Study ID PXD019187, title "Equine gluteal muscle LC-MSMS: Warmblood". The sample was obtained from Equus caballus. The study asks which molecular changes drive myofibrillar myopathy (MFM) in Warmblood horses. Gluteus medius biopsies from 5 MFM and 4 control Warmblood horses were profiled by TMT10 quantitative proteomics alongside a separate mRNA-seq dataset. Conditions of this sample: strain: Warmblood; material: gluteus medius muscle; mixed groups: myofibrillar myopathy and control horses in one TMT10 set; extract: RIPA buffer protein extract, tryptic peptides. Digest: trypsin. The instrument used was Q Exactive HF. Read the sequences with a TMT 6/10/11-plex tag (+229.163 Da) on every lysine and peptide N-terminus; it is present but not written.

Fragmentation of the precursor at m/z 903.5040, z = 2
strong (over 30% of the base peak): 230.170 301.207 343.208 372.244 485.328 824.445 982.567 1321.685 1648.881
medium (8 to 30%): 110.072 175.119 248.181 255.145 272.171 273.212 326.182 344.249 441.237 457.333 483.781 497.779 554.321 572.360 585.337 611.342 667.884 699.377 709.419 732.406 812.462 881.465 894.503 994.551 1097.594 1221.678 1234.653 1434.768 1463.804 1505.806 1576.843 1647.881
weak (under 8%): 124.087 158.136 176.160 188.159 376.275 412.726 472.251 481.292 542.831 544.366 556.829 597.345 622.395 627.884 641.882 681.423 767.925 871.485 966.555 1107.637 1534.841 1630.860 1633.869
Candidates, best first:
1) AALSHDGILNLEAPR [99%]
PTMs: only the fixed ones
Elemental formula: C76[13C]4H133N22[15N]O24
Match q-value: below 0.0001
Matched peaks:
y9: 982.567
tag ion: 230.170
b2: 372.244
b3: 485.328
y3: 343.208
b1: 301.207
y12: 1321.685
b6: 824.445
b4: 572.360
y10: 1097.594
y2-NH3: 255.145
b7(2+): 441.237
b10(2+): 611.342
y11: 1234.653
immonium H: 110.072
y5: 585.337
y14: 1505.806
a1: 273.212
y1: 175.119
y2: 272.171
y13: 1434.768
a2: 344.249
b8(2+): 497.779
y7: 812.462
b11(2+): 667.884
b8: 994.551
b12: 1463.804
a3: 457.333
b7: 881.465
precursor-H2O(2+): 894.503
b5: 709.419
b9(2+): 554.321
y6: 699.377
b12(2+): 732.406
b10: 1221.678
y3-NH3: 326.182
a8: 966.555
b9: 1107.637
a5: 681.423
a4: 544.366
y4: 472.251
b13(2+): 767.925
b13: 1534.841